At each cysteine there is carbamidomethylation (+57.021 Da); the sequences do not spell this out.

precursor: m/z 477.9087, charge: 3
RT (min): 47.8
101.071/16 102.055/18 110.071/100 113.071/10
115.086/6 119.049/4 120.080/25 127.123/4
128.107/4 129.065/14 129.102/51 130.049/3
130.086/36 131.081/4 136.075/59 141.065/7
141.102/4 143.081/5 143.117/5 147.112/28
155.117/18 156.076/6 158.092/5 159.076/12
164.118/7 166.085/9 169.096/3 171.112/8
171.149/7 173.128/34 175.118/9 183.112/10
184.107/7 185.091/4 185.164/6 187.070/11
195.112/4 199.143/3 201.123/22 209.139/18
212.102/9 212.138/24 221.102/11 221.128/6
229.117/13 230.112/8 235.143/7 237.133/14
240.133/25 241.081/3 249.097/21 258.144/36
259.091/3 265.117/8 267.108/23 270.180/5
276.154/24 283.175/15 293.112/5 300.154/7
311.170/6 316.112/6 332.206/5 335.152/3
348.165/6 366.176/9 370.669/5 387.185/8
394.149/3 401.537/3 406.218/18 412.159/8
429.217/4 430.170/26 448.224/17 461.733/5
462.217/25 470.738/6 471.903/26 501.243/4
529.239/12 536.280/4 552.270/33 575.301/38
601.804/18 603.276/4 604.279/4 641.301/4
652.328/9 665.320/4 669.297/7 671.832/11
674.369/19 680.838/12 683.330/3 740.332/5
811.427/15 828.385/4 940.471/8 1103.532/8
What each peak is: 147.112: y1 | 276.154: y2 | 462.217: y4 | 575.301: y5 | 674.369: y6 | 811.427: y7 | 406.218: y7^2 | 940.471: y8 | 470.738: y8^2 | 1103.532: y9 | 552.270: y9^2 | 601.804: y10^2 | 401.537: y10^3 | 652.328: y11^2 | 680.838: y12^2 | 129.065: b2 | 230.112: b3 | 129.102: y1-18 | 130.086: y1-17 | 258.144: y2-18 | 387.185: y3-18 | 461.733: y8-18^2 | 671.832: y12-18^2 | 212.102: b3-18 | 311.170: b4-18 | 603.276: b6-18 | 740.332: b7-18 | 370.669: b7-18^2 | 101.071: a2 | 471.903: p-18^3 | 131.081: internal GT-28 | 141.065: internal GT-18 | 143.117: internal LG-28 | 159.076: internal GT | 171.112: internal LG | 173.128: internal TV-28 | 183.112: internal TV-18 | 187.070: internal GE | 201.123: internal TV | 209.139: internal HV-28 | 237.133: internal HV | 241.081: internal EE-18 | 249.097: internal EH-18 | 259.091: internal EE | 265.117: internal YE-28 | 267.108: internal EH | 270.180: internal VLG | 293.112: internal YE | 300.154: internal LGE | 316.112: internal GEE | 348.165: internal EHV-18 | 366.176: internal EHV | 412.159: internal YEH-18 | 430.170: internal YEH | 529.239: internal VYEH | 102.055: Imm-E | 110.071: Imm-H | 136.075: Imm-Y
Peptide: AGTVYEHVLGEEK
Confidence: near certain, 99%
PTMs: none
Elemental formula: C63H98N16O22
Theoretical neutral mass: 1430.7042 Da
Error: +0.1 ppm
Backbone bonds with an ion: 11 of 12
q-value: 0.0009
Protein's organism: Brugia malayi
Precursor neutral mass: 1430.704 Da
Peptide ends: one end was not made by the enzyme
Residues whose order the peaks leave open: G10-E11

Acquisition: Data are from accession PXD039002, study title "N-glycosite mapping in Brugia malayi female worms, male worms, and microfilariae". The biological material was derived from Brugia malayi. Experimental condition: material: microfilariae; time: microfilariae; treatment: PNGase F deglycosylation in 18O water; extract: total tryptic peptides (no enrichment). Enzyme: trypsin. Fragmentation: HCD; instrument: Q Exactive.